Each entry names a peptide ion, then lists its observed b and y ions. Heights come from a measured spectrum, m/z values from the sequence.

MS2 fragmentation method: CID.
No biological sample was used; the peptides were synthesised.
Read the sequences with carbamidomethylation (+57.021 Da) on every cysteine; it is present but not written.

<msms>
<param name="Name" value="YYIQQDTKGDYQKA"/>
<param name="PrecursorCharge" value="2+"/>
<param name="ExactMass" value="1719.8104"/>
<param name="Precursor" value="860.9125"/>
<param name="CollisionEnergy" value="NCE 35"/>
<moz>327.134 346.208 405.211 440.218 509.272 513.249 549.267 568.277 577.278 624.299 641.307 681.320 688.312 696.335 697.849 752.341 779.381 809.415 811.362 816.389 910.463 912.410 1025.490 1040.505 1097.526 1153.548 1212.553 1281.607 1375.616 1394.691 1503.675</moz>
<rel>634 27 48 219 545 419 109 603 63 241 344 503 78 329 845 224 203 269 474 1000 675 220 460 181 123 362 929 280 177 149 631</rel>
<ion>"b2" "y3" "y7++" "b3" "y4" "y9++" "b9++" "b4" "y10++" "y5" "y11++" "y6" "b11++" "b5" "y12++" "b12++" "y13++" "y7" "b6" "b13++" "y8" "b7" "y9" "b8" "b9" "y10" "b10" "y11" "b11" "y12" "b12"</ion>
</msms>

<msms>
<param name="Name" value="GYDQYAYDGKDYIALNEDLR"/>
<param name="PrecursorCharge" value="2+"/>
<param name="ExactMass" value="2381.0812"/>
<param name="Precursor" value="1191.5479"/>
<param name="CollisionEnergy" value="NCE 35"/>
<moz>336.119 403.230 464.178 532.273 581.246 611.309 627.241 646.315 675.357 698.278 703.867 720.291 759.400 761.381 812.352 830.437 842.912 861.341 868.894 878.431 943.521 959.963 976.368 990.437 1023.992 1033.390 1047.950 1081.505 1104.492 1106.584 1161.485 1221.611 1276.512 1349.706 1406.727 1439.575 1521.754 1552.659 1623.696 1684.818 1736.780 1755.855 1850.823 1918.918 1979.866</moz>
<rel>5 55 23 42 9 16 55 267 14 113 20 5 270 38 35 833 107 108 5 31 256 104 190 20 282 32 9 175 11 609 88 518 243 114 1000 103 447 256 78 344 125 245 26 39 33</rel>
<ion>"b3" "y3" "b4" "y4" "b10++" "y10++" "b5" "y5" "y11++" "b6" "y12++" "b12++" "y6" "y13++" "b14++" "y7" "y14++" "b7" "b15++" "y15++" "y8" "y16++" "b8" "b17++" "y17++" "b9" "b18++" "y18++" "b19++" "y9" "b10" "y10" "b11" "y11" "y12" "b12" "y13" "b13" "b14" "y14" "b15" "y15" "b16" "y16" "b17"</ion>
</msms>

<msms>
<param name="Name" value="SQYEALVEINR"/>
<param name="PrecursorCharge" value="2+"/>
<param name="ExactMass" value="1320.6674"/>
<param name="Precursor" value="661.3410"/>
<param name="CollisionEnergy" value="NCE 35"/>
<moz>216.098 289.162 315.682 379.161 402.246 472.264 508.204 531.289 553.796 579.241 617.825 630.357 692.325 743.441 791.393 814.478 920.436 943.521 1033.520 1106.584 1147.563</moz>
<rel>120 167 3 86 277 3 145 1000 85 180 19 673 374 400 589 323 231 245 249 657 61</rel>
<ion>"b2" "y2" "y5++" "b3" "y3" "y8++" "b4" "y4" "y9++" "b5" "y10++" "y5" "b6" "y6" "b7" "y7" "b8" "y8" "b9" "y9" "b10"</ion>
</msms>

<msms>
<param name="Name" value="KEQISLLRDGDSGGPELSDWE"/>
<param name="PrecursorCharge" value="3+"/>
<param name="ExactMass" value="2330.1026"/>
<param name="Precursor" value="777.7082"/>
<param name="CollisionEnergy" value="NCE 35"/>
<moz>258.145 334.140 386.203 449.167 484.798 499.287 536.199 542.311 570.822 586.320 628.336 649.283 699.404 700.362 728.873 760.318 777.400 812.488 816.860 841.921 873.402 875.378 898.463 916.919 932.400 941.979 968.589 973.461 989.421 999.492 1037.490 1076.453 1083.616 1092.532 1102.011 1140.637 1191.480 1248.501 1255.664 1363.528 1399.718 1456.739 1519.630 1553.792</moz>
<rel>12 98 8 14 56 20 95 57 18 42 63 58 33 63 578 126 6 28 24 246 39 32 407 37 54 255 23 19 31 1000 45 10 58 557 59 9 3 6 8 4 5 2 6 3</rel>
<ion>"b2" "y2" "b3" "y3" "b8++" "b4" "y4" "b9++" "b10++" "b5" "b11++" "y5" "b6" "b13++" "b14++" "y14++" "b15++" "b7" "y15++" "b16++" "y16++" "y7" "b17++" "y17++" "y8" "b18++" "b8" "y18++" "y9" "b19++" "y19++" "y10" "b9" "b20++" "y20++" "b10" "y11" "y12" "b11" "y13" "b13" "b14" "y14" "b15"</ion>
</msms>

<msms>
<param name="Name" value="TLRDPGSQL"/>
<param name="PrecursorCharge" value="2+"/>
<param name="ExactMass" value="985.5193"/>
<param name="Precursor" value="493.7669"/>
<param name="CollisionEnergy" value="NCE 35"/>
<moz>215.139 260.160 292.164 320.674 347.193 364.190 371.240 404.214 428.220 443.243 486.267 501.267 583.320 616.294 640.341 727.373 772.395 855.432 885.479</moz>
<rel>45 57 1 12 28 55 79 6 1000 9 210 116 14 71 81 191 151 65 2</rel>
<ion>"b2" "y2" "b5++" "b6++" "y3" "b7++" "b3" "y4" "b8++" "y8++" "b4" "y5" "b5" "y6" "b6" "b7" "y7" "b8" "y8"</ion>
</msms>

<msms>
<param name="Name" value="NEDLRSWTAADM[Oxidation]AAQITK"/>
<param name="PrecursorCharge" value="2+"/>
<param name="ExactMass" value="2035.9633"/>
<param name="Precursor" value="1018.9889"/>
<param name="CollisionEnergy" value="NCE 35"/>
<moz>359.120 361.245 472.204 489.303 518.261 560.340 628.305 630.286 631.377 703.804 705.340 715.337 739.322 774.841 778.413 783.391 838.870 839.933 893.440 895.412 897.446 901.416 945.936 961.967 964.477 1002.464 1035.514 1073.501 1136.562 1144.538 1259.565 1322.641 1406.600 1409.673 1477.638 1548.675 1565.774 1676.733 1678.858 1789.817 1793.885 1890.865</moz>
<rel>20 57 56 65 9 63 114 36 59 39 17 107 39 61 348 70 116 1000 75 70 199 175 124 42 123 165 62 145 71 178 618 23 56 48 72 116 6 80 5 80 9 8</rel>
<ion>"b3" "y3" "b4" "y4" "y10++" "y5" "b5" "b11++" "y6" "b12++" "y13++" "b6" "b13++" "b14++" "y7" "y14++" "b15++" "y15++" "y8" "b16++" "y16++" "b7" "b17++" "y17++" "y9" "b8" "y10" "b9" "y11" "b10" "b11" "y12" "b12" "y13" "b13" "b14" "y14" "b15" "y15" "b16" "y16" "b17"</ion>
</msms>

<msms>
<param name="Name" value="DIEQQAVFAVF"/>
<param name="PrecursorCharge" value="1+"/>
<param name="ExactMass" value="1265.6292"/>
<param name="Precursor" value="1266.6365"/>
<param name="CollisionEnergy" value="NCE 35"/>
<moz>358.161 483.260 486.219 582.329 614.278 653.366 685.315 781.424 784.384 909.483 931.452 1002.489 1038.526 1101.557 1151.609</moz>
<rel>1 1 3 1 5 6 22 3 86 5 106 321 3 1000 3</rel>
<ion>"b3" "y4" "b4" "y5" "b5" "y6" "b6" "y7" "b7" "y8" "b8" "b9" "y9" "b10" "y10"</ion>
</msms>

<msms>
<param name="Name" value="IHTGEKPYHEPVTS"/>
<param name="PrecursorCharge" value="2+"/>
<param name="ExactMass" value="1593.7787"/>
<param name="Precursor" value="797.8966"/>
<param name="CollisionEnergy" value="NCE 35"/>
<moz>251.150 306.166 352.198 382.208 403.219 409.219 465.222 529.269 532.261 532.270 538.262 593.791 596.791 622.301 645.317 666.357 669.320 672.825 694.852 741.355 745.375 763.410 832.384 926.473 929.436 1057.531 1063.532 1186.574 1192.575 1243.595 1289.627 1344.643 1388.696 1481.702</moz>
<rel>217 21 72 6 337 54 3 15 80 80 138 26 123 6 132 214 90 156 917 301 997 26 19 94 311 121 289 27 1000 188 1 406 8 4</rel>
<ion>"b2" "y3" "b3" "b7++" "y4" "b4" "y8++" "y9++" "y5" "b9++" "b5" "y10++" "b10++" "y11++" "b11++" "b6" "y6" "y12++" "b12++" "y13++" "b13++" "b7" "y7" "b8" "y8" "y9" "b9" "y10" "b10" "y11" "b11" "y12" "b12" "y13"</ion>
</msms>

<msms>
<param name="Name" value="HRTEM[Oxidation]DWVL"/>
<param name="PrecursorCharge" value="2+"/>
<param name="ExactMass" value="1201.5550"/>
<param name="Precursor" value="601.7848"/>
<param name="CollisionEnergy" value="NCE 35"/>
<moz>231.170 294.167 336.150 393.664 395.215 417.250 486.703 524.258 532.277 533.255 536.237 671.293 679.312 786.320 909.402 972.399 1065.503 1071.468</moz>
<rel>20 17 1 57 3 12 438 10 1 1 1000 14 4 83 6 72 5 12</rel>
<ion>"y2" "b2" "b5++" "b6++" "b3" "y3" "b7++" "b4" "y4" "y8++" "b8++" "b5" "y5" "b6" "y7" "b7" "y8" "b8"</ion>
</msms>